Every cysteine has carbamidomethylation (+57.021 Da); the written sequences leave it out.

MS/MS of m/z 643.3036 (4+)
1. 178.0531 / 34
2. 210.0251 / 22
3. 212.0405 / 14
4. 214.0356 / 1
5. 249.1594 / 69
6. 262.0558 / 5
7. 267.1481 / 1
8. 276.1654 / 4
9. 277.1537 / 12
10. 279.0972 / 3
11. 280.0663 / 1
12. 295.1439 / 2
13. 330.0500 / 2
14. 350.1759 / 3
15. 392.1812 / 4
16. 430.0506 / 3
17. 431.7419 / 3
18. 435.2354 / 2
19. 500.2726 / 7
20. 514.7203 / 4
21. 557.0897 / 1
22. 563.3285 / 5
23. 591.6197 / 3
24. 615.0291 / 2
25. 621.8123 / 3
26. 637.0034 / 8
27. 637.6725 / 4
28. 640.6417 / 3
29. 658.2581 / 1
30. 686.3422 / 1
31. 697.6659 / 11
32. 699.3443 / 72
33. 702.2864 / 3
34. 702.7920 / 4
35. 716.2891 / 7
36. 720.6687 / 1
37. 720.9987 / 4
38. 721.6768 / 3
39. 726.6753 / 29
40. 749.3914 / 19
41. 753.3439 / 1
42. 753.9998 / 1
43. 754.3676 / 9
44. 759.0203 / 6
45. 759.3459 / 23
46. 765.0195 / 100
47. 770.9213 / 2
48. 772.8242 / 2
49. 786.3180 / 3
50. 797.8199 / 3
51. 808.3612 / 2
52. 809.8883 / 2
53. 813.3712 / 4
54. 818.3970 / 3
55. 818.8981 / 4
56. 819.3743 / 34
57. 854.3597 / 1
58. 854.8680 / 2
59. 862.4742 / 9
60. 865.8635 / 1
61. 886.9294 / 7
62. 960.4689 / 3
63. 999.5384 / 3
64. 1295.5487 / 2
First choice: LYDSGNFHQHQNEHIGEKPYR via the M+1 peak
Estimated probability: 75%
Alternatives: LYDSGN(+0.98)FHQHQNEHIGEKPYR - 10%
Marked peaks under the best match:
1. 178.0531 / 34 <?>
2. 210.0251 / 22 <?>
3. 212.0405 / 14 <?>
4. 214.0356 / 1 <?>
5. 249.1594 / 69 <a2>
6. 262.0558 / 5 <?>
7. 267.1481 / 1 <?>
8. 276.1654 / 4 <?>
9. 277.1537 / 12 <b2>
10. 279.0972 / 3 <internal YD>
11. 280.0663 / 1 <?>
12. 295.1439 / 2 <?>
13. 330.0500 / 2 <?>
14. 350.1759 / 3 <?>
15. 392.1812 / 4 <b3>
16. 430.0506 / 3 <?>
17. 431.7419 / 3 <y7++>
18. 435.2354 / 2 <y3>
19. 500.2726 / 7 <y8++>
20. 514.7203 / 4 <?>
21. 557.0897 / 1 <?>
22. 563.3285 / 5 <y4>
23. 591.6197 / 3 <y14+++>
24. 615.0291 / 2 <?>
25. 621.8123 / 3 <y10++>
26. 637.0034 / 8 <?>
27. 637.6725 / 4 <?>
28. 640.6417 / 3 <y15+++>
29. 658.2581 / 1 <?>
30. 686.3422 / 1 <?>
31. 697.6659 / 11 <y17+++>
32. 699.3443 / 72 <?>
33. 702.2864 / 3 <?>
34. 702.7920 / 4 <?>
35. 716.2891 / 7 <?>
36. 720.6687 / 1 <?>
37. 720.9987 / 4 <?>
38. 721.6768 / 3 <?>
39. 726.6753 / 29 <y18+++>
40. 749.3914 / 19 <y6>
41. 753.3439 / 1 <?>
42. 753.9998 / 1 <?>
43. 754.3676 / 9 <y12++>
44. 759.0203 / 6 <?>
45. 759.3459 / 23 <?>
46. 765.0195 / 100 <y19+++>
47. 770.9213 / 2 <?>
48. 772.8242 / 2 <?>
49. 786.3180 / 3 <?>
50. 797.8199 / 3 <?>
51. 808.3612 / 2 <?>
52. 809.8883 / 2 <y13-NH3++>
53. 813.3712 / 4 <?>
54. 818.3970 / 3 <y13++>
55. 818.8981 / 4 <y13++ 13C>
56. 819.3743 / 34 <y20+++>
57. 854.3597 / 1 <b14++>
58. 854.8680 / 2 <b14++ 13C>
59. 862.4742 / 9 <y7>
60. 865.8635 / 1 <?>
61. 886.9294 / 7 <y14++>
62. 960.4689 / 3 <y15++>
63. 999.5384 / 3 <y8>
64. 1295.5487 / 2 <?>

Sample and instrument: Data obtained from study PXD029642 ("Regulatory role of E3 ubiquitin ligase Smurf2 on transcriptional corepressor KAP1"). Source organism: Homo sapiens. Experimental condition: strain: HEK293T; material: cells; genotype: FLAG-KAP1 overexpression. The digesting enzyme was trypsin. Instrument = Q Exactive; fragmentation = HCD.